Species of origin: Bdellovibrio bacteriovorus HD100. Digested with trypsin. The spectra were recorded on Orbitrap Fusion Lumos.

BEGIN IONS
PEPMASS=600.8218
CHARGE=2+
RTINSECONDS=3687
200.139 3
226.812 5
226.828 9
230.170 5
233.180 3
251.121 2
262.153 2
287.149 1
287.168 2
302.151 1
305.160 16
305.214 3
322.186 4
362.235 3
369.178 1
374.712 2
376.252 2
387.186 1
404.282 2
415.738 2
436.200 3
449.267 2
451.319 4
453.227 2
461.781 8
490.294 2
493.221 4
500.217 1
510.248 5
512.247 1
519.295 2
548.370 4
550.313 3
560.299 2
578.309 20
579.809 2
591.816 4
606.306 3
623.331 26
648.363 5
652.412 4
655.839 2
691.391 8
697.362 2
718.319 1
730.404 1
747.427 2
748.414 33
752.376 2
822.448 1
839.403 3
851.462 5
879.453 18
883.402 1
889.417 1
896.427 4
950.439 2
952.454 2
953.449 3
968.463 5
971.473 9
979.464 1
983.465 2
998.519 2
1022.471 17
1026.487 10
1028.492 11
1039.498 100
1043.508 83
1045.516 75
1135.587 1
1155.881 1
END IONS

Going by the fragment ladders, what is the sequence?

For the precursor at m/z 600.8218 in charge state 2+, the neutral mass is 1199.629 Da.

The y ions, taken from the C-terminus, build up from water plus a proton (19.018):
y2 322.186: +303.168 = possibly F + R
y3 453.227: +131.041 = M
y4 510.248: +57.021 = G
y5 623.331: +113.083 = L/I
y6 752.376: +129.045 = E
y7 839.403: +87.027 = S
MH+ minus the last y ion: 361.23 = G with the terminal +304.21

b ladder as read from the N-terminus, with a proton (1.007) as the base:
b1 362.235: +361.228 = G with the terminal +304.21
b2 449.267: +87.032 = S
b3 578.309: +129.042 = E
b4 691.391: +113.082 = L/I
b5 748.414: +57.023 = G
b6 879.453: +131.039 = M
From the end of the b ladder to the whole peptide (MH+, less water): 303.17 = possibly F + R

Together the steps give (+304.21)-GSELGM<gap 303.168>, with each open stretch written as its mass. Read L as L or I.

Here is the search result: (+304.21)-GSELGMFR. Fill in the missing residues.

FR weighs 303.170, for the gap of 303.168.
Whole peptide: calculated 1199.629 Da, measured 1199.629.

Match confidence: 99%
Fragment annotation: 322.186 [y(2) +FR], 453.227 [y(3) +M], 510.248 [y(4) +G], 623.331 [y(5) +L], 752.376 [y(6) +E], 839.403 [y(7) +S], 362.235 [b(1) +(+304.21)-G], 449.267 [b(2) +S], 578.309 [b(3) +E], 691.391 [b(4) +L], 748.414 [b(5) +G], 879.453 [b(6) +M], 305.160 [y(2)-NH3], 436.200 [y(3)-NH3], 493.221 [y(4)-NH3], 606.306 [y(5)-NH3], 560.299 [b(3)-H2O], 730.404 [b(5)-H2O], 550.313 [a(3)], 851.462 [a(6)], 591.816 [precursor-H2O²⁺], 302.151 [LGM internal], 387.186 [SELG internal], 305.214 [tag ion]